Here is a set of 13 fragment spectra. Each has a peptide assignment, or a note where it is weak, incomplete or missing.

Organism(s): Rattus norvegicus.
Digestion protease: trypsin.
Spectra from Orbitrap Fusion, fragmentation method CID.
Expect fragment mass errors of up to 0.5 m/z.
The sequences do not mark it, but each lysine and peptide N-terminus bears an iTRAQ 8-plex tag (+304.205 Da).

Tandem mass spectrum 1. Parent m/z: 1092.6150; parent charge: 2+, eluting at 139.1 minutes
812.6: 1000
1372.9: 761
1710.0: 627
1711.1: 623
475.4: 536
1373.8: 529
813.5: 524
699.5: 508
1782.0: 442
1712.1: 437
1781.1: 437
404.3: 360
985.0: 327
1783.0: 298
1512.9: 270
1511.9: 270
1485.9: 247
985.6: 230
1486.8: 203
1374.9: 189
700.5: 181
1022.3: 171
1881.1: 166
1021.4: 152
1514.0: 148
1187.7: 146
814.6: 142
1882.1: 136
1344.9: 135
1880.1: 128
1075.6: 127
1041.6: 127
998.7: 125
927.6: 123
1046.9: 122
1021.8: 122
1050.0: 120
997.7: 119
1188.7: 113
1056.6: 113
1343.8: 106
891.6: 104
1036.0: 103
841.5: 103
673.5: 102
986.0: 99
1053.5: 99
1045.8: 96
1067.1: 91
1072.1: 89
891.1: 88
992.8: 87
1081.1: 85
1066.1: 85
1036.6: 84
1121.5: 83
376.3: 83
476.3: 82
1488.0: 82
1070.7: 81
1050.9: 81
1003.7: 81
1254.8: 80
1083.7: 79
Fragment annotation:
699.5 → y6
812.6 → y7
927.6 → y8
1187.7 → y10
1343.8 → y12
1511.9 → y14
1710.0 → y16
1781.1 → y17
891.1 → y17²⁺
404.3 → b1
475.4 → b2
673.5 → b4
841.5 → b6
997.7 → b8
1372.9 → b11
1485.9 → b12
1880.1 → b16-NH3
376.3 → a1
1344.9 → a11
1083.7 → precursor-H2O²⁺
476.3 → b2 isotope
700.5 → y6 isotope
813.5 → y7 isotope
1188.7 → y10 isotope
1373.8 → b11 isotope
1486.8 → b12 isotope
1512.9 → y14 isotope
1711.1 → y16 isotope
1782.0 → y17 isotope
1881.1 → b16-NH3 isotope
Peptide call: VAPTPAGVFIDIPISNIR (99%)
Elemental formula: C94[13C]7H166N25[15N]O27
Precursor error: -21.3 ppm
Intensity explained: 66%
Organism: Rattus norvegicus

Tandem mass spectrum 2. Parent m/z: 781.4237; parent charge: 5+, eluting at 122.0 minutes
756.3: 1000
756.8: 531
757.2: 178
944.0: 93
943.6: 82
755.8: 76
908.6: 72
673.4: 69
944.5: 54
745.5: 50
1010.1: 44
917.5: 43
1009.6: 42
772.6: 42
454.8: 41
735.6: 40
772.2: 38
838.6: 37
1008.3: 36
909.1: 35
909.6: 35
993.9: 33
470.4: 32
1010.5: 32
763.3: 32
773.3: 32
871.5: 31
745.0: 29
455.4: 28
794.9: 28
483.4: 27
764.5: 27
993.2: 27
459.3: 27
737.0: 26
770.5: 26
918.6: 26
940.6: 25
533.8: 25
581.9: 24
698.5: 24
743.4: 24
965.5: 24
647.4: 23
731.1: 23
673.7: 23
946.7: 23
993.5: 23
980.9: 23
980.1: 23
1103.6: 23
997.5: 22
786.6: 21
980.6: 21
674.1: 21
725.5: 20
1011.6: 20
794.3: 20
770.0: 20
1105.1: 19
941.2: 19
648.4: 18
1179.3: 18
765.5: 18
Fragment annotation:
470.4 → y4
698.5 → y6
908.6 → y8
944.0 → y18²⁺
745.5 → b5
Peptide call: GVNIGGAGSYIYEKPPTEAPQVTGPIEVPVVR (90%)
Elemental formula: C163[13C]14H284N44[15N]2O52
Precursor error: -14.9 ppm
Intensity explained: 7%

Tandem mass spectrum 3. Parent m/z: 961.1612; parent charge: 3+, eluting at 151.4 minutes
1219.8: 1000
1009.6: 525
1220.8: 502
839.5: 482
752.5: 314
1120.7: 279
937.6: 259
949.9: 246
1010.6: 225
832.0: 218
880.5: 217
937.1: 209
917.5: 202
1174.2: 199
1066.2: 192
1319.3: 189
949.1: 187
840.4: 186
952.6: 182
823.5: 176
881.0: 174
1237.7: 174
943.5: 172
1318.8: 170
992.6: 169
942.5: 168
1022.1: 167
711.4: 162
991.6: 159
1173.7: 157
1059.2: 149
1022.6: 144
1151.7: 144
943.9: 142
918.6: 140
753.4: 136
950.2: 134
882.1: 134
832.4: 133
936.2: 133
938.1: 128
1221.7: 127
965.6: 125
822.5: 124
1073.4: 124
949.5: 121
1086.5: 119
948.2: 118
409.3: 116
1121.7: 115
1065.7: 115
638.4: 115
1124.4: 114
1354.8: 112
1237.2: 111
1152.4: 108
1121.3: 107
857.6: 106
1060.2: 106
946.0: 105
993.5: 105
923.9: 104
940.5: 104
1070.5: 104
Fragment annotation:
409.3 → y3
638.4 → y5
752.5 → y6
839.5 → y7
952.6 → y8
1009.6 → y9
832.0 → y16²⁺
822.5 → b5
1120.7 → b8
1219.8 → b9
880.5 → b15²⁺
965.6 → b17²⁺
1065.7 → b19²⁺
1237.2 → b22²⁺
1318.8 → b23²⁺
991.6 → y9-H2O
992.6 → b7 or y9-NH3
753.4 → y6 isotope
840.4 → y7 isotope
1010.6 → y9 isotope
1220.8 → b9 isotope
Peptide call: ELGAFGLQVPSELGGLGLSNTQYAR (90%)
Elemental formula: C121[13C]7H205N34[15N]O40
Precursor error: -23.3 ppm
Intensity explained: 46%
Organism: Rattus norvegicus

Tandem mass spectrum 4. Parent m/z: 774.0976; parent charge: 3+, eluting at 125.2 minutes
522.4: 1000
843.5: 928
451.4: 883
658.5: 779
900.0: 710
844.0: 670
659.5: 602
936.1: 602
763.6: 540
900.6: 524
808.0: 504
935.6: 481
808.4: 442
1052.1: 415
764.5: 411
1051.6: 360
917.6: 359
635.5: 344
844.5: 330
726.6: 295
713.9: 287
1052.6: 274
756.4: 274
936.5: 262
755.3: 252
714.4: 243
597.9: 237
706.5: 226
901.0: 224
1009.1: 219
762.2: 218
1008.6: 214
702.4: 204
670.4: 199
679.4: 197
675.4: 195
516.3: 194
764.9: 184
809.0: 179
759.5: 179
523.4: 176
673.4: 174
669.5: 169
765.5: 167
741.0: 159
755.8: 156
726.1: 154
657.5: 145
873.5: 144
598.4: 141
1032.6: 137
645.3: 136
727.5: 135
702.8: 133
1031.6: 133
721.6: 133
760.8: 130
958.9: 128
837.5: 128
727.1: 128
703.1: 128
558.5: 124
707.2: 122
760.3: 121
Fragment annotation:
451.4 → y1
522.4 → y2
635.5 → y3
706.5 → y4
763.6 → y5
1031.6 → b7
597.9 → b8²⁺
679.4 → b9²⁺
808.0 → b12²⁺
843.5 → b13²⁺
900.0 → b14²⁺
935.6 → b15²⁺
658.5 → b4-H2O
523.4 → y2 isotope
Peptide call: GQSVQQVYYSIGALAK (90%)
Elemental formula: C91[13C]14H170N26[15N]2O30
Precursor error: -14.6 ppm
Intensity explained: 37%

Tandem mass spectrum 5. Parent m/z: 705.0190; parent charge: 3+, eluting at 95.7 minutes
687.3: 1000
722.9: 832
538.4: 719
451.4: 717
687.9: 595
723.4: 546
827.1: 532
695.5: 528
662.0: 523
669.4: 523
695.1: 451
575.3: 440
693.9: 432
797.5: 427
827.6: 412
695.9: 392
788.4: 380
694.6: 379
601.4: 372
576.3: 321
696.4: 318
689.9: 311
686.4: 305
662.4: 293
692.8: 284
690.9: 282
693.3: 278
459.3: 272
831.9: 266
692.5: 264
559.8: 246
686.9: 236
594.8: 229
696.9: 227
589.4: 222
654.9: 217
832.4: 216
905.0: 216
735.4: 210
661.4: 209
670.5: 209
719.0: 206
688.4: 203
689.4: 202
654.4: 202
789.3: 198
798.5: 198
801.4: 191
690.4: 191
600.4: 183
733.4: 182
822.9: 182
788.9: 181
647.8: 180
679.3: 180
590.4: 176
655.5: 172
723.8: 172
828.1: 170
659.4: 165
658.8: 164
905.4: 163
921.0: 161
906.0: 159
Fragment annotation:
451.4 → y1
538.4 → y2
669.4 → y3
797.5 → y5
693.9 → y11²⁺
594.8 → b9²⁺
658.8 → b10²⁺
687.3 → b11²⁺
722.9 → b12²⁺
788.4 → b13²⁺
670.5 → y3 isotope
798.5 → y5 isotope
Peptide call: YSGDFGADAQGAMSK (90%)
Elemental formula: C77[13C]14H141N23[15N]2O30S
Precursor error: -2.6 ppm
Intensity explained: 29%
Organism: Rattus norvegicus

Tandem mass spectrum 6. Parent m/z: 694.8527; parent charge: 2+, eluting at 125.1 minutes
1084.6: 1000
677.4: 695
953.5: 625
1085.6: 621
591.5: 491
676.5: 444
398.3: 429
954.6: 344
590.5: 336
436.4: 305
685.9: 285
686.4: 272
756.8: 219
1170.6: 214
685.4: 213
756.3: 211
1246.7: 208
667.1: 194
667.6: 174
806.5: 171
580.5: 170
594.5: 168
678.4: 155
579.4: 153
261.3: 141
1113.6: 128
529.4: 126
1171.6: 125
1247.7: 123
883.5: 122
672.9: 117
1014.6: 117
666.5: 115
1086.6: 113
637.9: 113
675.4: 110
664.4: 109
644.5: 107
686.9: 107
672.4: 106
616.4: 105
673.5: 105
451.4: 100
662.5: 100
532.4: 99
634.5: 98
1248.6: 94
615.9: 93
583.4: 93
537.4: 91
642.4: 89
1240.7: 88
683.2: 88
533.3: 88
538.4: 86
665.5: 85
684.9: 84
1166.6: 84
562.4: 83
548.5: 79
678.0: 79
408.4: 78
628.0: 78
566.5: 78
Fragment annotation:
806.5 → y6
953.5 → y7
436.4 → b1
583.4 → b2
883.5 → b4
1014.6 → b5
1113.6 → b6
675.4 → y5-NH3
566.5 → b2-NH3
408.4 → a1
685.9 → precursor-H2O²⁺
954.6 → y7 isotope
Peptide call: MFNWMVTR (90%)
Elemental formula: C56[13C]7H97N16[15N]O14S2
Precursor error: -10.0 ppm
Intensity explained: 20%

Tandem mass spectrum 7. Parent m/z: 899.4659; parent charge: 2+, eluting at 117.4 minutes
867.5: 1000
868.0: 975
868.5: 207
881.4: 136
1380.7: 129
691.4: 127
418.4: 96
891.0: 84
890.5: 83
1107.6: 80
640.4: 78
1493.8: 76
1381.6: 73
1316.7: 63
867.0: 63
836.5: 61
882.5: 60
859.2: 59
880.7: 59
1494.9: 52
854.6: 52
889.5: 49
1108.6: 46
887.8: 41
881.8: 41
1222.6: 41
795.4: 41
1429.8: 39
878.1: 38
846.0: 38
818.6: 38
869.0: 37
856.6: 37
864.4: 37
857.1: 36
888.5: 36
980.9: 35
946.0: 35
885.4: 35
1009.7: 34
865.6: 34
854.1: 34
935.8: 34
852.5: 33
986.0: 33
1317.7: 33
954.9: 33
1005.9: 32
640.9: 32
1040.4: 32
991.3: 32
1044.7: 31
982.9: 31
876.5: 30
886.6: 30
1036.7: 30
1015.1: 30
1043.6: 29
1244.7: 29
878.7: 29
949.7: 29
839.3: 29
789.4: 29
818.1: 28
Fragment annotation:
889.5 → y8
1036.7 → y9
1107.6 → y10
1380.7 → y13
418.4 → b1
691.4 → b4
881.4 → a6
890.5 → precursor-H2O²⁺
1108.6 → y10 isotope
1381.6 → y13 isotope
Peptide call: ISADAM[Oxidation]MQALLGTR (50%); or ISADAMM[Oxidation]QALLGTR (40%)
Organism: Rattus norvegicus

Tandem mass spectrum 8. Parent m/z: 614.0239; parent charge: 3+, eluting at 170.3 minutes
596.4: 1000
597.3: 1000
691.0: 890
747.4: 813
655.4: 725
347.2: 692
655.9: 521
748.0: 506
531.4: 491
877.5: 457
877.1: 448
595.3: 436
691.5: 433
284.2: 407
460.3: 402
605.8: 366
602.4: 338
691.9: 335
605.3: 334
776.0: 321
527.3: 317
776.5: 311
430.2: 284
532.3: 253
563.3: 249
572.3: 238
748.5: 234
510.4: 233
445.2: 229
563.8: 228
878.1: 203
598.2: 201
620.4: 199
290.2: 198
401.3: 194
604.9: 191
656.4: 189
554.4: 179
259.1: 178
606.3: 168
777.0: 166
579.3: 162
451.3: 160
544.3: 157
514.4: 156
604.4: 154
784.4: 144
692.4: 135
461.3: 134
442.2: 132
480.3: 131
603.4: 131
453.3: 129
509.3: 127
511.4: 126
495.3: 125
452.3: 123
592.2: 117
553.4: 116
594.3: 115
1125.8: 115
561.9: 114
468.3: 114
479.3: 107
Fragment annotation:
290.2 → y2
347.2 → y3
460.3 → y4
531.4 → y5
602.4 → y6
1125.8 → b7
563.3 → b7²⁺
655.4 → b9²⁺
691.0 → b10²⁺
747.4 → b11²⁺
776.0 → b12²⁺
442.2 → y4-H2O
554.4 → b7-H2O²⁺
461.3 → y4 isotope
603.4 → y6 isotope
Peptide call: VIQYFAVIAAIGDR (90%)
Elemental formula: C79[13C]7H138N21[15N]O22
Precursor error: -3.4 ppm
Intensity explained: 31%
Organism: Rattus norvegicus

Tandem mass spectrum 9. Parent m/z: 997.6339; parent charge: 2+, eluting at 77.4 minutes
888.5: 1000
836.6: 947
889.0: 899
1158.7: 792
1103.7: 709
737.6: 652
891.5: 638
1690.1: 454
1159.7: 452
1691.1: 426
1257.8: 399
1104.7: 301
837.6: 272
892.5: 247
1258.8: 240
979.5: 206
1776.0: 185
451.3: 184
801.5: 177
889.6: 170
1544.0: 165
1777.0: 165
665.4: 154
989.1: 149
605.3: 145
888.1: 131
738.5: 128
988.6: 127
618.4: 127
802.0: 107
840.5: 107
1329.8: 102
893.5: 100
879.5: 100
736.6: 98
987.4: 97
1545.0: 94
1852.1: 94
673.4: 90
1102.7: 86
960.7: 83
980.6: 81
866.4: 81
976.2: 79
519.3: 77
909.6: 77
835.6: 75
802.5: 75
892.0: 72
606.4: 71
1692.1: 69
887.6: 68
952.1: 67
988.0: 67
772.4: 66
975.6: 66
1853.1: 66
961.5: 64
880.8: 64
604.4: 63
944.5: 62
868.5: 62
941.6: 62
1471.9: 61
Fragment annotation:
451.3 → y1
665.4 → y3
891.5 → y5
1158.7 → y8
1257.8 → y9
737.6 → b1
836.6 → b2
1103.7 → b5
1329.8 → b7
1544.0 → b9
772.4 → b9²⁺
988.6 → precursor-H2O²⁺
738.5 → b1 isotope
837.6 → b2 isotope
1104.7 → b5 isotope
1159.7 → y8 isotope
1258.8 → y9 isotope
1545.0 → b9 isotope
Peptide call: KVPAVPETLK (95%)
Elemental formula: C71[13C]21H160N21[15N]3O23
Precursor error: -8.6 ppm
Intensity explained: 48%

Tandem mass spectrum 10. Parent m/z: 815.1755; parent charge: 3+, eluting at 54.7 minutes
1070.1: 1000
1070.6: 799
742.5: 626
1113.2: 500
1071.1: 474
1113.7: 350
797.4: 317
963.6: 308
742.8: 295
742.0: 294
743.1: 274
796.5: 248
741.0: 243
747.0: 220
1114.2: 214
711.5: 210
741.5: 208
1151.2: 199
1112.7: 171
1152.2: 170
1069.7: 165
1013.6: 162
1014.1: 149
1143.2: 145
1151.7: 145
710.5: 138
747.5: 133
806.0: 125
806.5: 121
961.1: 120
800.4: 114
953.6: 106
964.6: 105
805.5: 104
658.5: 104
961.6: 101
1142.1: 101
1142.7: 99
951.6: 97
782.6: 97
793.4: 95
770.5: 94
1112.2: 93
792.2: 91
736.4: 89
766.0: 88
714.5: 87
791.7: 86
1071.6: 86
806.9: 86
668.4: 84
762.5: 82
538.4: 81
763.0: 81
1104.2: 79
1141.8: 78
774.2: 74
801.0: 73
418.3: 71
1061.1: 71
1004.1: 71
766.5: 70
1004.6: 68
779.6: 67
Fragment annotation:
538.4 → y2
963.6 → y6
747.0 → y8²⁺
1013.6 → y10²⁺
418.3 → b1
951.6 → b3
741.0 → b5²⁺
953.6 → b9²⁺
1004.6 → y10-H2O²⁺
964.6 → y6 isotope
Peptide call: LTKPKPQAESK (90%)
Elemental formula: C82[13C]28H191N27[15N]4O29
Precursor error: -8.1 ppm
Intensity explained: 13%
Organism: Rattus norvegicus

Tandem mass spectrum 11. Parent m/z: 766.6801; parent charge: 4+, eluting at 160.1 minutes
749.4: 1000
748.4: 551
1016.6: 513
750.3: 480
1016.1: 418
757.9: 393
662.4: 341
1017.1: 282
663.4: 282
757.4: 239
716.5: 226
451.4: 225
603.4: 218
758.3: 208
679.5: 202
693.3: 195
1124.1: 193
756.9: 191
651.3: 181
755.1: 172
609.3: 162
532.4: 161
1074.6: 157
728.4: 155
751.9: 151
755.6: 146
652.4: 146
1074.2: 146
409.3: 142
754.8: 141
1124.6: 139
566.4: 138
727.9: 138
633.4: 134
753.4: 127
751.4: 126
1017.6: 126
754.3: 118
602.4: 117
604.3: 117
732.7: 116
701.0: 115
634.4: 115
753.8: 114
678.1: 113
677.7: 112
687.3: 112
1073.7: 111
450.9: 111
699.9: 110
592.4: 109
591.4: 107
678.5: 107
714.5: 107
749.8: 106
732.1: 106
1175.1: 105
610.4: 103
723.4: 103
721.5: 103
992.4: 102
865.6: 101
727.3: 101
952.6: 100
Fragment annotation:
451.4 → y1
566.4 → y2
679.5 → y3
865.6 → y5
952.6 → y6
1124.6 → y8
1016.1 → y17²⁺
1073.7 → y18²⁺
1124.1 → y19²⁺
532.4 → b3
603.4 → b4
716.5 → b5
662.4 → y3-NH3
Peptide call: GVAALTTDPAVQAIVLDTASDALDK (99%)
Elemental formula: C120[13C]14H227N33[15N]2O45
Precursor error: -1.6 ppm
Intensity explained: 22%

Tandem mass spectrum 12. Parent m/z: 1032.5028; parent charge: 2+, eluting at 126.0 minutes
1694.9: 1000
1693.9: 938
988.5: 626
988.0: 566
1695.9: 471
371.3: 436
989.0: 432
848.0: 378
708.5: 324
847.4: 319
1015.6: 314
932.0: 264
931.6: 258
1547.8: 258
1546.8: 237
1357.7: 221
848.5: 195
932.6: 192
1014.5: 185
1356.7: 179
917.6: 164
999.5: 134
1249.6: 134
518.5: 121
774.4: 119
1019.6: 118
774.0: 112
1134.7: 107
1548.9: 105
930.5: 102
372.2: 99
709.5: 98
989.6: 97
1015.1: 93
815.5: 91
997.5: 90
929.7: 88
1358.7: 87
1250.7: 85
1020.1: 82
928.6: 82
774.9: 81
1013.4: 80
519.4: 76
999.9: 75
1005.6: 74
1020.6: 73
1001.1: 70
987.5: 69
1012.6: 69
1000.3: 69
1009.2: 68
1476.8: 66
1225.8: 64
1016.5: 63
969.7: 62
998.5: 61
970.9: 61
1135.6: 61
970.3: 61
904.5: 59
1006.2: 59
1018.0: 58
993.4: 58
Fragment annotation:
371.3 → y4
518.5 → y5
815.5 → y8
930.5 → y9
1356.7 → y13
708.5 → b5
1019.6 → b8
1134.7 → b9
1249.6 → b10
1546.8 → b13
1693.9 → b14
372.2 → y4 isotope
709.5 → b5 isotope
1135.6 → b9 isotope
1250.7 → b10 isotope
1547.8 → b13 isotope
1694.9 → b14 isotope
Peptide call: SSASAPDVDDPEAFPALA (90%)
Elemental formula: C83[13C]7H138N21[15N]O33
Precursor error: -4.4 ppm
Intensity explained: 38%
Organism: Rattus norvegicus

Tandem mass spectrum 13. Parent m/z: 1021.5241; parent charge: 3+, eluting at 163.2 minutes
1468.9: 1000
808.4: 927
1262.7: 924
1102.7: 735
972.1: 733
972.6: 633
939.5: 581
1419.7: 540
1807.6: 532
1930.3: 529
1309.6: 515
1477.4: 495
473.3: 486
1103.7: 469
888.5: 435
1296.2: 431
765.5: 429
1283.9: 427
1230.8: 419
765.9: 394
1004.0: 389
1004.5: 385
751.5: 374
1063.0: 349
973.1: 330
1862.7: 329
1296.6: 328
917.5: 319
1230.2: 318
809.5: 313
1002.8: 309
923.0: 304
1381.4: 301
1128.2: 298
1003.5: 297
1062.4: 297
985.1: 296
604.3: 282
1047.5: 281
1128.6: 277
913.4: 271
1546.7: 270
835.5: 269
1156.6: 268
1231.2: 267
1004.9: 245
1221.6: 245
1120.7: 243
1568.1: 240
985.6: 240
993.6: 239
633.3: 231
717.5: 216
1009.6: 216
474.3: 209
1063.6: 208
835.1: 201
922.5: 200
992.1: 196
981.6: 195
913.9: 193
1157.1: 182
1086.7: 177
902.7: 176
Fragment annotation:
473.3 → y4
604.3 → y5
751.5 → y6
808.4 → y7
939.5 → y8
1102.7 → y9
717.5 → b4
902.7 → b7
1086.7 → b9
765.5 → b13²⁺
1063.0 → b19²⁺
1128.2 → b20²⁺
1156.6 → b21²⁺
1230.2 → b22²⁺
835.5 → b15-H2O²⁺
972.1 → b18-H2O²⁺
1221.6 → b22-H2O²⁺ or b22-NH3²⁺
474.3 → y4 isotope
809.5 → y7 isotope
1103.7 → y9 isotope
Peptide call: LGLEGGAIADSQISASSVYMGFMGLQR (90%)
Elemental formula: C126[13C]7H216N35[15N]O42S2
Precursor error: -0.5 ppm
Intensity explained: 34%
Organism: Rattus norvegicus